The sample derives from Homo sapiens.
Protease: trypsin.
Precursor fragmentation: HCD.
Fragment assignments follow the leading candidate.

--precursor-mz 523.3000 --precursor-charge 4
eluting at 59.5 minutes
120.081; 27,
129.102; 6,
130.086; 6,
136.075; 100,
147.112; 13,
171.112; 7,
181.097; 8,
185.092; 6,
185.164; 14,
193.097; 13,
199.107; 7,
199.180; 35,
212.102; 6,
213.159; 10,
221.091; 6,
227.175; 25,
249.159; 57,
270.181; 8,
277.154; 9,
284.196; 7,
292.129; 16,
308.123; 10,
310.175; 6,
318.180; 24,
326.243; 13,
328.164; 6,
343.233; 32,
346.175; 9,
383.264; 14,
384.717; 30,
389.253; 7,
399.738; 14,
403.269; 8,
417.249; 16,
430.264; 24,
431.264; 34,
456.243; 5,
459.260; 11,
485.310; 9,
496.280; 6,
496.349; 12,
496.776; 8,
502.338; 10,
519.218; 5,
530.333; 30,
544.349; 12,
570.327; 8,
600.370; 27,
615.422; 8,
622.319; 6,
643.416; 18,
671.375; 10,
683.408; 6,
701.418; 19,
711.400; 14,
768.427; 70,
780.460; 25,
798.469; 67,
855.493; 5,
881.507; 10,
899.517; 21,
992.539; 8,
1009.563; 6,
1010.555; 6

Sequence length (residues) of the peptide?
Number of residues: 20.

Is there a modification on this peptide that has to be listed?
No modification to report.

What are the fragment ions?
- y1, 147.112
- y3, 343.233
- y4, 430.264
- y6, 600.370
- y7, 701.418
- y8, 798.469
- y8²⁺, 399.738
- y9, 899.517
- b2, 227.175
- b3, 326.243
- b5, 496.349
- b6, 643.416
- y1-H2O, 129.102
- y1-NH3, 130.086
- y7-H2O, 683.408
- y8-H2O, 780.460
- y9-H2O, 881.507
- y10-H2O, 1009.563
- y10-NH3, 1010.555
- a2, 199.180
- a6, 615.422
- internal IG, 171.112
- internal TP-H2O, 181.097
- internal SP, 185.092
- internal IV-CO, 185.164
- internal GY-CO, 193.097
- internal TP, 199.107
- internal IV, 213.159
- internal GY, 221.091
- internal VIG, 270.181
- internal YQ, 292.129
- internal SGY, 308.123
- internal IGF, 318.180
- internal IVIG, 383.264
- internal VIGF, 417.249
- internal IGFI, 431.264
- internal PTGLS, 456.243
- F immonium, 120.081
- Y immonium, 136.075

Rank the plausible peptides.
LIVIGFISGYQTPTGLSPVK, probability 0.99

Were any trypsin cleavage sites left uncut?
No.

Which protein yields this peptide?
Prostaglandin reductase 3 (PTGR3, Q8N4Q0), residues 266 to 285.

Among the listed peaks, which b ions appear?
b2, b3, b5 and b6.